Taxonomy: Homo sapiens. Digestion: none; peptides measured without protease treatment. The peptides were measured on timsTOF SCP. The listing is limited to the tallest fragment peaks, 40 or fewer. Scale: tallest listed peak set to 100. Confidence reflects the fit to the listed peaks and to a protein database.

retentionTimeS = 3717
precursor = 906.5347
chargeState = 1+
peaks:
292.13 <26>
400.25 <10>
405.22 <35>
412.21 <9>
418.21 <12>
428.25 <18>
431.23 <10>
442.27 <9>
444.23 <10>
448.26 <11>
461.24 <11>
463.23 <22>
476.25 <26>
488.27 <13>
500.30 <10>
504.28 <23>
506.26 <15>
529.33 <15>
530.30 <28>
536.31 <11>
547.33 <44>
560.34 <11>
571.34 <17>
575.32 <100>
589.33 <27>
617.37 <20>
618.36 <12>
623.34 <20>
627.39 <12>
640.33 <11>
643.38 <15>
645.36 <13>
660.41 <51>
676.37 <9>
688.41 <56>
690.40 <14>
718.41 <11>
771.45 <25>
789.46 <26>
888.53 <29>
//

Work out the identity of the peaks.
536.31: y5
623.34: y6
428.25: b5
575.32: b6
688.41: b7
789.46: b8
676.37: y7-H2O
771.45: b8-H2O
547.33: a6
660.41: a7
888.53: precursor-H2O
292.13: int(SGF)
405.22: int(SGFL)

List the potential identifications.
VLASGFLTV, confident

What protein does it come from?
Alpha-tocopherol transfer protein-like (TTPAL, Q9BTX7), residues 124 to 132.

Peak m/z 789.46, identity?
Peak at m/z 789.46, assigned b8: the first 8 residues (VLASGFLT), charge 1+.

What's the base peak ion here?
At m/z 575.32: b6, corresponding to the first 6 residues (VLASGF), charge 1+.

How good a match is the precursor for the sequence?
Since the calculated m/z is 906.5295, the error works out to +5.7 ppm.